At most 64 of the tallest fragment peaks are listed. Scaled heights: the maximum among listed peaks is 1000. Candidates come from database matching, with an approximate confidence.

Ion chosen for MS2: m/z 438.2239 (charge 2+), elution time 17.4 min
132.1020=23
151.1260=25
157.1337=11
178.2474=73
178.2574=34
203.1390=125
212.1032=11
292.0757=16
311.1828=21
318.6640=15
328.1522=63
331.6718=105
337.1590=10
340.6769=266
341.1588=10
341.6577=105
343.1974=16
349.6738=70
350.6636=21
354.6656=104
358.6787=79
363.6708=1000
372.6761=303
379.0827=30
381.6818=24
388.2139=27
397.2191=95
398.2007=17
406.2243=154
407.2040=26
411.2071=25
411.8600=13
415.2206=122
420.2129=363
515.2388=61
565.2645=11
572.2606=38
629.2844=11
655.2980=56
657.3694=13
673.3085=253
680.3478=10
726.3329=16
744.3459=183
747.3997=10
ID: GPRGM[Oxidation]GTAL (almost certain)
Monoisotopic mass: 874.4331 Da
Error: +0.2 ppm
Matched intensity: 58%
Bonds covered: 5 of 8
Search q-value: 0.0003
Taxon: Homo sapiens
Observed mass: 874.433 Da
Peak assignments: 132.10 y1, 203.14 y2, 311.18 b3, 328.15 b7-H2O^2, 337.16 b7^2, 343.20 y4-H2O, 363.67 b8-H2O^2, 372.68 b8^2, 406.22 parent-CH4SO^2, 515.24 b5, 565.26 y6, 572.26 b6, 655.30 b7-H2O, 657.37 y7-CH4SO, 673.31 b7, 680.35 b8-CH4SO, 726.33 b8-H2O, 744.35 b8

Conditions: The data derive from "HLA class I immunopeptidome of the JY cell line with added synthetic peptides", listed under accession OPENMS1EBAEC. The material is from Homo sapiens. Sample details: strain: JY cell line. The spectra come from peptides that were not subjected to protease digestion. Fragmentation technique: CID.